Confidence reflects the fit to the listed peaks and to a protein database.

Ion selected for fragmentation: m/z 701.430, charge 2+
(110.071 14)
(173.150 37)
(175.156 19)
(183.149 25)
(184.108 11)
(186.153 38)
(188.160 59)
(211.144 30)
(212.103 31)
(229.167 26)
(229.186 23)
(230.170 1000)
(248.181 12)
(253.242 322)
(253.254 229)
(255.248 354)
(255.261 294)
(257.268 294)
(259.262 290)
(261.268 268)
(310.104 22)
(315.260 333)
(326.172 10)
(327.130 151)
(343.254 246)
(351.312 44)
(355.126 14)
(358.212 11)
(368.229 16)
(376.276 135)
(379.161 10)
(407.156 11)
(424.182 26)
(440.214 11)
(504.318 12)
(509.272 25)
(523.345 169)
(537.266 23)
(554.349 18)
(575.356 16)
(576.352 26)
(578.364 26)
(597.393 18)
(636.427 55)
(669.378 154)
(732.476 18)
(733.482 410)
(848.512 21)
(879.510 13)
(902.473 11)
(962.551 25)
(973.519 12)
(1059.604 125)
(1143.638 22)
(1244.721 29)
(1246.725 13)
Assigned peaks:
- y_1, 376.276
- y_2, 523.345
- y_3, 636.427
- y_4, 733.482
- y_5, 848.512
- y_6, 962.551
- y_7, 1059.604
- b_1, 343.254
- b_3, 554.349
- b_4, 669.378
- b_6, 879.510
- a_1, 315.260
- int(DPL), 326.172
- int(PND), 327.130
- int(PLF), 358.212
- int(PNDP), 424.182
- int(NDPL), 440.214
- int(PNDPL), 537.266
- intact tag, 230.170
Assignment: [TMT6plex]-LPNDPLFK[TMT6plex]
Confidence: 99%
Modifications: a TMT 6/10/11-plex tag on the N-terminus and a TMT 6/10/11-plex tag on K8
Elemental formula: C61[13C]8H110N12[15N]2O16
Theoretical neutral mass: 1400.8433 Da
Explained intensity: 52%
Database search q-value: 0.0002
Measured neutral mass: 1400.845 Da

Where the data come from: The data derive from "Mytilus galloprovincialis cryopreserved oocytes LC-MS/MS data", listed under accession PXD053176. Organism of origin: Mytilus galloprovincialis. Sample details: material: oocytes; multiplexed conditions: seawater control, DMSO 1.5 M, ethylene glycol 1.5 M, each cryoprotectant with flash freezing or monitored slow freezing; fraction: 6. Enzyme: trypsin. Data acquired on LTQ Orbitrap Elite.